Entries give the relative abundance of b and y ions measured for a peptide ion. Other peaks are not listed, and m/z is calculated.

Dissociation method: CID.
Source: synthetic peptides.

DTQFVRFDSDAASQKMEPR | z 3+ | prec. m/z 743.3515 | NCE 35
217.082/1 "b2"
272.172/38 "y2"
330.679/1 "y5²⁺"
345.140/1 "b3"
374.193/1 "b6²⁺"
394.708/1 "y6²⁺"
401.214/3 "y3"
438.224/6 "y7²⁺"
447.727/1 "b7²⁺"
473.742/4 "y8²⁺"
492.209/3 "b4"
505.241/1 "b8²⁺"
509.261/26 "y9²⁺"
532.255/17 "y4"
548.757/1 "b9²⁺"
566.774/1 "y10²⁺"
591.277/1 "b5"
606.270/2 "b10²⁺"
610.290/11 "y11²⁺"
641.789/2 "b11²⁺"
660.350/16 "y5"
667.804/1 "y12²⁺"
677.307/3 "b12²⁺"
720.823/2 "b13²⁺"
747.378/3 "b6"
784.852/1 "b14²⁺"
788.408/6 "y6"
819.389/4 "y14²⁺"
848.900/2 "b15²⁺"
868.923/3 "y15²⁺"
875.440/13 "y7"
894.447/2 "b7"
914.420/12 "b16²⁺"
942.457/10 "y16²⁺"
946.477/6 "y8"
978.941/100 "b17²⁺"
1006.486/5 "y17²⁺"
1009.474/11 "b8"
1017.515/2 "y9"
1027.468/1 "b18²⁺"
1096.506/3 "b9"
1132.542/1 "y10"
1211.533/19 "b10"
1219.574/1 "y11"
1282.570/6 "b11"
1334.600/1 "y12"
1353.607/10 "b12"
1440.639/3 "b13"
1481.669/1 "y13"
1568.698/5 "b14"

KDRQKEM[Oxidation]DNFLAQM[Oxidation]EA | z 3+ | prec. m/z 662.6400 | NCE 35
219.098/3 "y2"
244.129/2 "b2"
328.696/1 "b5²⁺"
366.133/16 "y3"
393.217/1 "b6²⁺"
400.230/1 "b3"
466.735/1 "b7²⁺"
494.192/9 "y4"
524.248/15 "b8²⁺"
528.289/3 "b4"
565.229/11 "y5"
581.269/10 "b9²⁺"
654.804/47 "b10²⁺"
656.384/4 "b5"
678.313/3 "y6"
711.346/55 "b11²⁺"
729.816/7 "y12²⁺"
746.864/63 "b12²⁺"
785.426/4 "b6"
793.845/3 "y13²⁺"
810.894/100 "b13²⁺"
825.381/4 "y7"
871.895/3 "y14²⁺"
884.411/99 "b14²⁺"
929.409/7 "y15²⁺"
932.462/1 "b7"
939.424/5 "y8"
948.933/15 "b15²⁺"
1047.489/1 "b8"
1054.451/1 "y9"
1201.486/1 "y10"
1308.600/1 "b10"
1421.684/1 "b11"

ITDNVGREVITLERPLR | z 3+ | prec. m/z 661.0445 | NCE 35
193.132/2 "y3²⁺"
215.139/11 "b2"
271.182/76 "y4²⁺"
288.203/1 "y2"
330.166/4 "b3"
335.703/2 "y5²⁺"
378.704/2 "b7²⁺"
385.256/52 "y3"
392.245/12 "y6²⁺"
442.769/16 "y7²⁺"
443.225/24 "b8²⁺"
444.209/12 "b4"
492.759/20 "b9²⁺"
499.311/26 "y8²⁺"
541.357/20 "y4"
543.277/20 "b5"
548.846/100 "y9²⁺"
549.301/100 "b10²⁺"
599.825/20 "b11²⁺"
613.367/51 "y10²⁺"
656.367/6 "b12²⁺"
670.399/10 "y5"
691.417/8 "y11²⁺"
719.928/23 "y12²⁺"
720.888/14 "b13²⁺"
756.400/18 "b7"
769.462/18 "y13²⁺"
783.484/16 "y6"
798.939/78 "b14²⁺"
826.484/9 "y14²⁺"
847.465/14 "b15²⁺"
883.997/31 "y15²⁺"
884.531/31 "y7"
885.442/68 "b8"
934.521/24 "y16²⁺"
984.511/36 "b9"
997.615/9 "y8"
1096.684/2 "y9"
1097.595/23 "b10"
1198.643/9 "b11"
1225.726/1 "y10"
1311.727/3 "b12"
1440.769/26 "b13"

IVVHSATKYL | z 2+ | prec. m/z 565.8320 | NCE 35
213.160/14 "b2"
295.165/30 "y2"
298.176/1 "y5²⁺"
304.182/1 "b6²⁺"
312.228/4 "b3"
354.706/1 "b7²⁺"
410.222/23 "y7²⁺"
418.753/9 "b8²⁺"
423.260/7 "y3"
449.287/15 "b4"
459.756/55 "y8²⁺"
500.285/100 "b9²⁺"
509.290/20 "y9²⁺"
524.308/7 "y4"
536.319/9 "b5"
595.345/9 "y5"
607.356/9 "b6"
682.377/35 "y6"
708.404/17 "b7"
819.436/35 "y7"
836.499/54 "b8"
918.504/23 "y8"
999.562/3 "b9"
1017.573/2 "y9"

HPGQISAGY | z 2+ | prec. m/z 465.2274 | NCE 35
182.081/54 "y1"
235.119/13 "b2"
239.103/57 "y2"
267.145/1 "b5²⁺"
292.140/1 "b3"
310.140/20 "y3"
346.180/2 "b7²⁺"
374.690/30 "b8²⁺"
397.172/32 "y4"
420.199/10 "b4"
510.256/9 "y5"
533.283/41 "b5"
620.315/30 "b6"
638.314/1 "y6"
691.352/77 "b7"
695.336/9 "y7"
748.374/100 "b8"
792.389/1 "y8"

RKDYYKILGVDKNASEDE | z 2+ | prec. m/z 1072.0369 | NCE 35
392.130/1 "y3"
400.230/8 "b3"
479.162/1 "y4"
503.720/1 "y9²⁺"
532.231/1 "y10²⁺"
550.199/1 "y5"
563.294/1 "b4"
569.324/1 "b9²⁺"
645.315/3 "y12²⁺"
664.242/2 "y6"
676.372/1 "b11²⁺"
709.362/1 "y13²⁺"
726.357/3 "b5"
740.420/2 "b12²⁺"
790.894/1 "y14²⁺"
792.337/19 "y7"
797.441/3 "b13²⁺"
832.960/10 "b14²⁺"
854.452/11 "b6"
872.425/1 "y15²⁺"
876.476/4 "b15²⁺"
907.364/10 "y8"
940.997/19 "b16²⁺"
967.536/9 "b7"
993.986/1 "y17²⁺"
998.510/100 "b17²⁺"
1006.432/2 "y9"
1063.454/5 "y10"
1080.620/9 "b8"
1137.641/3 "b9"
1176.538/10 "y11"
1236.710/12 "b10"
1289.622/5 "y12"
1351.737/26 "b11"
1417.717/2 "y13"
1479.832/4 "b12"
1580.780/1 "y14"
1593.875/1 "b13"
1664.912/1 "b14"
1743.844/6 "y15"
1751.944/1 "b15"
1858.870/1 "y16"
1880.986/1 "b16"
1986.965/1 "y17"